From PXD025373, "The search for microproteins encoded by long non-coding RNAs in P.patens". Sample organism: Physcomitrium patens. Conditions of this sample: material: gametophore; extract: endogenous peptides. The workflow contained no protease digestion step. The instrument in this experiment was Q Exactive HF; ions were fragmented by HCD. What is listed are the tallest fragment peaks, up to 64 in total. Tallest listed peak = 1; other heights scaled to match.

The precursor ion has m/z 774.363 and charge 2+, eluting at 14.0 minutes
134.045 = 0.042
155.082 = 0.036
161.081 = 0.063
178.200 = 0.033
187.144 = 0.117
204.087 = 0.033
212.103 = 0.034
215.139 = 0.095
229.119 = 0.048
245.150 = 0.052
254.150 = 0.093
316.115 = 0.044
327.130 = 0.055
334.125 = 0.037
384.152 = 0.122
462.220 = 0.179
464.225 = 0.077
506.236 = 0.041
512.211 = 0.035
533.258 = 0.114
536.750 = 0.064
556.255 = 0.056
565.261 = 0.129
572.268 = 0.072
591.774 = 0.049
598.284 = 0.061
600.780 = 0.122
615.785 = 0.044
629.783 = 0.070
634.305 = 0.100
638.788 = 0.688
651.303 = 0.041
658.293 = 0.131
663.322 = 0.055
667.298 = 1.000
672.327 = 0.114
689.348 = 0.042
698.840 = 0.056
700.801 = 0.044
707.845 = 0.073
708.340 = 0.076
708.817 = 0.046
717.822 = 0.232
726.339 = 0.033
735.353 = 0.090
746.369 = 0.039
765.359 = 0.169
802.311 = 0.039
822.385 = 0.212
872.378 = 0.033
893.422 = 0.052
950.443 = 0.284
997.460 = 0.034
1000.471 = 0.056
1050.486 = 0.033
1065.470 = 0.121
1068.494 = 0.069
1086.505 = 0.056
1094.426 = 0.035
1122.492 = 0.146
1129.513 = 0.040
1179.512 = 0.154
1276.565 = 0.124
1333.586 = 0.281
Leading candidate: LTGPGGDGASTTAKEAD - near certain
Mods: none
Formula: C62H102N18O28
Theoretical neutral mass: 1546.7111 Da
Intensity explained: 80%
Cleavages seen: 16 of 16
Precursor neutral mass: 1546.711 Da
Order not shown by the fragments: none
Fragment assignments:
134.045 = 0.042 [y1]
155.082 = 0.036 [internal GP]
161.081 = 0.063 [?]
178.200 = 0.033 [?]
187.144 = 0.117 [a2]
204.087 = 0.033 [?]
212.103 = 0.034 [internal GPG]
215.139 = 0.095 [b2]
229.119 = 0.048 [?]
245.150 = 0.052 [?]
254.150 = 0.093 [b3-H2O]
316.115 = 0.044 [y3-H2O]
327.130 = 0.055 [internal PGGD]
334.125 = 0.037 [y3]
384.152 = 0.122 [internal PGGDG]
462.220 = 0.179 [y4]
464.225 = 0.077 [?]
506.236 = 0.041 [?]
512.211 = 0.035 [?]
533.258 = 0.114 [y5]
536.750 = 0.064 [?]
556.255 = 0.056 [?]
565.261 = 0.129 [?]
572.268 = 0.072 [?]
591.774 = 0.049 [?]
598.284 = 0.061 [b7]
600.780 = 0.122 [?]
615.785 = 0.044 [?]
629.783 = 0.070 [y14-H2O²⁺]
634.305 = 0.100 [y6]
638.788 = 0.688 [y14²⁺]
651.303 = 0.041 [?]
658.293 = 0.131 [y15-H2O²⁺]
663.322 = 0.055 [b15-H2O²⁺]
667.298 = 1.000 [y15²⁺]
672.327 = 0.114 [b15²⁺]
689.348 = 0.042 [?]
698.840 = 0.056 [b16-H2O²⁺]
700.801 = 0.044 [?]
707.845 = 0.073 [b16²⁺]
708.340 = 0.076 [?]
708.817 = 0.046 [y16-H2O²⁺]
717.822 = 0.232 [y16²⁺]
726.339 = 0.033 [b9]
735.353 = 0.090 [y7]
746.369 = 0.039 [?]
765.359 = 0.169 [prec-H2O²⁺]
802.311 = 0.039 [?]
822.385 = 0.212 [y8]
872.378 = 0.033 [?]
893.422 = 0.052 [y9]
950.443 = 0.284 [y10]
997.460 = 0.034 [b12-H2O]
1000.471 = 0.056 [?]
1050.486 = 0.033 [?]
1065.470 = 0.121 [y11]
1068.494 = 0.069 [b13-H2O]
1086.505 = 0.056 [b13]
1094.426 = 0.035 [?]
1122.492 = 0.146 [y12]
1129.513 = 0.040 [?]
1179.512 = 0.154 [y13]
1276.565 = 0.124 [y14]
1333.586 = 0.281 [y15]